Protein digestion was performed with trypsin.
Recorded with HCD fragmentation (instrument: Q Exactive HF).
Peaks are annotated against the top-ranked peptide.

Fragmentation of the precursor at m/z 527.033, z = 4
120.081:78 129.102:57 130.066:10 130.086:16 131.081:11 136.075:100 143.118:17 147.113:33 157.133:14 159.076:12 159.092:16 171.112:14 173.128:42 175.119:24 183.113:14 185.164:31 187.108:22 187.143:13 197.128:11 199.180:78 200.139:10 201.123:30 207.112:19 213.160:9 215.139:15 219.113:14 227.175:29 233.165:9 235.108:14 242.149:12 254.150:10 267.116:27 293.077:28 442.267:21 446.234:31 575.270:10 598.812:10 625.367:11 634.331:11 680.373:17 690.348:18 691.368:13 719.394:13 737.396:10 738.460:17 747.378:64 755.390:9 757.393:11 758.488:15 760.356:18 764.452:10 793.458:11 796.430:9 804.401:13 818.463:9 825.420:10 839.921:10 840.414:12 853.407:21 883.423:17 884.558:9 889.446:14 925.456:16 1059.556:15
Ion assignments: 199.180 a2; 747.378 y13^2; 446.234 y4; 227.175 b2; 175.119 y1; 159.092 imm W; 1059.556 y9; 889.446 y7; 804.401 y14^2; 634.331 y11^2; 839.921 y15^2; 598.812 y10^2
Interpretation: LILSANPEAHGLWKEPSSR, very high
Modified residues: none; Calculated monoisotopic mass: 2104.1065 Da; Explained intensity: 24%; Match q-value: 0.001; Precursor neutral mass: 2104.103 Da; Order taken from the database: L3-S4, P7-E8, G11-L12, W13-E15, P16-S18